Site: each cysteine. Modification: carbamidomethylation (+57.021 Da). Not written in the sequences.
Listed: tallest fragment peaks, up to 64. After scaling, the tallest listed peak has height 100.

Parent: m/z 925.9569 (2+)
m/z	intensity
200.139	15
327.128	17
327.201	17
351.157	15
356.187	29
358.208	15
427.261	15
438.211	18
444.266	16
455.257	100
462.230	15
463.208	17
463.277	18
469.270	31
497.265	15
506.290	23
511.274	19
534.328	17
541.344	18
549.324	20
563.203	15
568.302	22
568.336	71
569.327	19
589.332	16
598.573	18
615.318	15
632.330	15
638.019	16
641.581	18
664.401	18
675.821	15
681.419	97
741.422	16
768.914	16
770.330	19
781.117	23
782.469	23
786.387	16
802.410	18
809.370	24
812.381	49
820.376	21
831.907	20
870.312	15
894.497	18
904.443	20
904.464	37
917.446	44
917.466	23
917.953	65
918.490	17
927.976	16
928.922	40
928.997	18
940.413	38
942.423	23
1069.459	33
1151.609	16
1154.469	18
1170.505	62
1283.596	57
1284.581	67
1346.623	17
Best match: VINQILTEMDGMSTK(carb)K (low); else VINQILTEMDGMSTKK(carb) (very low)
These differ only in where the modification sits.
Precursor neutral mass: 1849.899 Da
Peak assignments (first sequence): 327.201 b3 | 356.187 int. INQ | 427.261 a4 | 455.257 b4 | 469.270 int. INQI | 506.290 y4 | 568.336 b5 | 664.401 b6-NH3 | 681.419 b6 | 782.469 b7 | 809.370 y7 | 894.497 b8-NH3 | 917.466 parent-NH3²⁺ | 940.413 y8 | 1069.459 y9 | 1170.505 y10 | 1283.596 y11

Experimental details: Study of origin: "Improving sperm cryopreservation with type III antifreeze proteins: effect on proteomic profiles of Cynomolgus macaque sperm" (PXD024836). Sample conditions: organism: Macaca fascicularis; material: sperm. Enzymatic digestion was performed using trypsin. Analysis was carried out on timsTOF Pro.